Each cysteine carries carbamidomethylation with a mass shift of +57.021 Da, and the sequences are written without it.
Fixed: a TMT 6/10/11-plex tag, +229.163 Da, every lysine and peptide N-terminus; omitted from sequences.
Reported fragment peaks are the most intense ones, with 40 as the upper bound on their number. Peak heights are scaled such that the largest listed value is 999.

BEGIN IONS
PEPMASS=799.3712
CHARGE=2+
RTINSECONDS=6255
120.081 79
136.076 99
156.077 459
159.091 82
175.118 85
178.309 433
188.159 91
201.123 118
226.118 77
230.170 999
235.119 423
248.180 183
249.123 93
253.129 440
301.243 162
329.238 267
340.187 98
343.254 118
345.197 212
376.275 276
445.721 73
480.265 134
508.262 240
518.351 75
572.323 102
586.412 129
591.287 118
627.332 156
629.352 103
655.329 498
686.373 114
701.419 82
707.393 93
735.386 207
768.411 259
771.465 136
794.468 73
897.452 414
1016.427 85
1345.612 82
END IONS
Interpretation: DYFLEFEGDPH (secure, 99%)
Formula: C72[13C]4H101N14[15N]O23
Monoisotopic mass: 1596.7299 Da
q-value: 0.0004
Protein match: Guanine nucleotide-binding protein subunit alpha-13 (Gna13, P27601)
Position in protein: 307-317
Organism: Mus musculus
Observed mass: 1596.728 Da
Specificity: one end was not made by the enzyme
Peak identities: imm F 120.081, imm Y 136.076, y1 156.077, intact tag 230.170, y2-H2O 235.119, y2 253.129, b1 345.197, a2 480.265, b2 508.262, a3 627.332, b3 655.329, b4 768.411, b5 897.452, b9 1345.612

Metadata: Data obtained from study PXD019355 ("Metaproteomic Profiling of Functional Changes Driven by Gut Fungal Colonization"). The material is from Mus musculus. Experimental condition: material: jejunal tissue. Protein digestion was performed with trypsin. Precursors were fragmented using HCD; instrument: Orbitrap Fusion Lumos.